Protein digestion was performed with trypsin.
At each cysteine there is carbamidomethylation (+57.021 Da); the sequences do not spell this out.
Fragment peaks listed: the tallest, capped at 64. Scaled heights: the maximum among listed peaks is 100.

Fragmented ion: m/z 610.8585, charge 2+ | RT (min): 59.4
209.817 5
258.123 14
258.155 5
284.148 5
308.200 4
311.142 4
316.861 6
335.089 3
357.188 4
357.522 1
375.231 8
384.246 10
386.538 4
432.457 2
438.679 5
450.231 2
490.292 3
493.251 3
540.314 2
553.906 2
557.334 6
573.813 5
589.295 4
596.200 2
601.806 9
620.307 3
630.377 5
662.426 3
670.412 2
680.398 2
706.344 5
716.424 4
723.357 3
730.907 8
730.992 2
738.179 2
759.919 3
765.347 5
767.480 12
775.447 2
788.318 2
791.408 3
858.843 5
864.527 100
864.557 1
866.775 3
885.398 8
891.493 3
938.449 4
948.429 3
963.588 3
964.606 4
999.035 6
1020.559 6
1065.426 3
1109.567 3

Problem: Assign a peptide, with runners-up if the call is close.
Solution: {"AWVPPLTPALR": "secure, 99%"}

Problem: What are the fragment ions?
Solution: 557.334 y5 | 670.412 y6 +L | 767.480 y7 +P | 384.246 y7^2 | 864.527 y8 +P | 963.588 y9 +V | 258.123 b2 +AW | 357.188 b3 +V | 540.314 y5-17 | 375.231 y7-18^2

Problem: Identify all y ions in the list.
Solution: y5, y6, y7, y8 and y9.

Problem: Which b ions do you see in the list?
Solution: b2 and b3.

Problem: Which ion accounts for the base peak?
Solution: Ion y8 is the peak at m/z 864.527: the last 8 residues (PPLTPALR), charge 1+.